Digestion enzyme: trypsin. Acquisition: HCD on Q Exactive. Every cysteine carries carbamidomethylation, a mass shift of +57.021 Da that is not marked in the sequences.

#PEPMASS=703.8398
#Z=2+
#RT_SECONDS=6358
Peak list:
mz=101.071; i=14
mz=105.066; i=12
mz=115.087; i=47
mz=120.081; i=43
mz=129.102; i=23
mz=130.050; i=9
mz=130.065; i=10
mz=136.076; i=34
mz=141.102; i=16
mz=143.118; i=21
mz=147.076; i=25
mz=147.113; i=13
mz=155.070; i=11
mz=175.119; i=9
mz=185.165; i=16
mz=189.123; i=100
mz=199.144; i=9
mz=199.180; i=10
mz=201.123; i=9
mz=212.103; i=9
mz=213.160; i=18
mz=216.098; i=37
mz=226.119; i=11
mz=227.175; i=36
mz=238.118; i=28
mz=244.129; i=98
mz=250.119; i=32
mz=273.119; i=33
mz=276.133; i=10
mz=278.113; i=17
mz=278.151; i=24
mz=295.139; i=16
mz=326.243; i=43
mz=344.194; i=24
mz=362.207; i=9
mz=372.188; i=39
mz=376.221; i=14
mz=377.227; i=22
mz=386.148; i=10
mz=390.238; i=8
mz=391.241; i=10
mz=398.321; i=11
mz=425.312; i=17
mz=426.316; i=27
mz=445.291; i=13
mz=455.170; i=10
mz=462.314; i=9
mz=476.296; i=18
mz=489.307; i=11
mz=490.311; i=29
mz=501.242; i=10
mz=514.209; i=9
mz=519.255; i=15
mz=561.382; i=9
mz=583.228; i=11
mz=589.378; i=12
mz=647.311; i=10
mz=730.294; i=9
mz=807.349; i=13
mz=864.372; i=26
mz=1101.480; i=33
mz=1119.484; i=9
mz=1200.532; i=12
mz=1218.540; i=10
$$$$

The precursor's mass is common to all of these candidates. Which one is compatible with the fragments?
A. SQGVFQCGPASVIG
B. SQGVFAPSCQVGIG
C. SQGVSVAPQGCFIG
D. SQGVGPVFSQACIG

Candidate A: SQGVFQCGPASVIG. Looking at matched b and y ions, we get 10 for A, 6 for B, 5 for C and 5 for D.

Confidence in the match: firm, 99%
Ions assigned: 189.12: y2; 216.10: b2; 273.12: b3; 372.19: b4; 519.26: b5; 647.31: b6; 807.35: b7; 864.37: b8; 1119.48: b11; 1218.54: b12; 501.24: b5-H2O; 1101.48: b11-H2O; 1200.53: b12-H2O; 344.19: a4; 226.12: internal GPA; 386.15: internal CGPA; 101.07: imm(Q); 120.08: imm(F)